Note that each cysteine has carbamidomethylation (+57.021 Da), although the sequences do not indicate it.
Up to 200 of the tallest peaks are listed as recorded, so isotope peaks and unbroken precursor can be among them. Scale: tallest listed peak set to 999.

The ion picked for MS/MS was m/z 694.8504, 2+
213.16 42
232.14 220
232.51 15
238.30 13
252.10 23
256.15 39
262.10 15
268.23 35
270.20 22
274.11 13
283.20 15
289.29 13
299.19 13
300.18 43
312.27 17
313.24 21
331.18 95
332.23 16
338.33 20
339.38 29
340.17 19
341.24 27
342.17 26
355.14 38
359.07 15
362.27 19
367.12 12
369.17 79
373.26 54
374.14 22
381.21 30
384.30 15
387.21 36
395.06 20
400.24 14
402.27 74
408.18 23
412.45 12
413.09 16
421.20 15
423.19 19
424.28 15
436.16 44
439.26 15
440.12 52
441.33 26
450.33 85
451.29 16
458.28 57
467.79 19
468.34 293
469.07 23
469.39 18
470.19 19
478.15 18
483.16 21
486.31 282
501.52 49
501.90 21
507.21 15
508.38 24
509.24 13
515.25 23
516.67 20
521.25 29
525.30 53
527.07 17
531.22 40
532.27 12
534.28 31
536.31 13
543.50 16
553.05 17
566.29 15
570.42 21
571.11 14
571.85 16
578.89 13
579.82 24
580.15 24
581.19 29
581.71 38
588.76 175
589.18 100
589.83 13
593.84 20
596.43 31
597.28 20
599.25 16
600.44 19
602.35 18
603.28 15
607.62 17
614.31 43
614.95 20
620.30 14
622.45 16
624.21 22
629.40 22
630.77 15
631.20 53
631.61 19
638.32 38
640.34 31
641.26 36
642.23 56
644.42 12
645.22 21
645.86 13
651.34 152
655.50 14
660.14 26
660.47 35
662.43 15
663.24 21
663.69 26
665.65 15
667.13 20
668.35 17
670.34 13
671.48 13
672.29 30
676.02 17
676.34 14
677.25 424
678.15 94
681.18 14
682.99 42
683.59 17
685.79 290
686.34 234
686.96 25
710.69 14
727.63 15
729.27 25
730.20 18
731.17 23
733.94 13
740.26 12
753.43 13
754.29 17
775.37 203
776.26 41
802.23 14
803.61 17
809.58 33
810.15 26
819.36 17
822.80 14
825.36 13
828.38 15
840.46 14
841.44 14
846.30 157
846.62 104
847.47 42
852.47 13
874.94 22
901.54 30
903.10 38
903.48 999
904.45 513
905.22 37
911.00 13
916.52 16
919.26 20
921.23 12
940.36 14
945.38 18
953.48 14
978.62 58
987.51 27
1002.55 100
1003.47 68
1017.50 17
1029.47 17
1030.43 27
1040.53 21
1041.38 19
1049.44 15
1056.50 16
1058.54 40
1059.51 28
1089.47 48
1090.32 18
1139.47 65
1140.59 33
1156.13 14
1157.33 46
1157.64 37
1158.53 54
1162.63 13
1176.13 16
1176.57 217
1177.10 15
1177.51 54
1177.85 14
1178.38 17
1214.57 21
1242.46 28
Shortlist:
#1 VLSSVGADEEAVGR, 99%
Chemical formula: C57H97N17O23
Calculated mass: 1387.6943 Da
Neutral mass: 1387.686 Da
Order taken from the database: V1-L2
Explained peaks: 232.14: y2, 331.18: y3, 402.27: y4, 531.22: y5, 660.47: y6, 775.37: y7, 846.30: y8, 903.48: y9, 1002.55: y10, 1089.47: y11, 1176.57: y12, 588.76: y12^2, 213.16: b2, 300.18: b3, 387.21: b4, 486.31: b5, 614.31: b7, 987.51: b10, 1058.54: b11, 1157.64: b12, 1214.57: b13, 313.24: y3-H2O, 1158.53: y12-H2O, 369.17: b4-H2O, 468.34: b5-H2O, 525.30: b6-H2O, 596.43: b7-H2O, 1040.53: b11-H2O, 458.28: a5, 685.79: p-H2O^2, 532.27: y5 isotope, 776.26: y7 isotope, 904.45: y9 isotope, 1003.47: y10 isotope, 1059.51: b11 isotope, 1090.32: y11 isotope

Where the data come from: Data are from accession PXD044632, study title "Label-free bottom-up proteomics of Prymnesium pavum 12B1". This sample is of Prymnesium parvum origin. Experimental condition: strain: 12B1; material: lyophilized cell pellet; extract: tryptic peptides (urea/SDS lysate). The proteins underwent trypsin digestion. MS2 spectra: CID, acquired on Orbitrap Fusion. Fragment masses are of low resolution, good to about 0.5 m/z.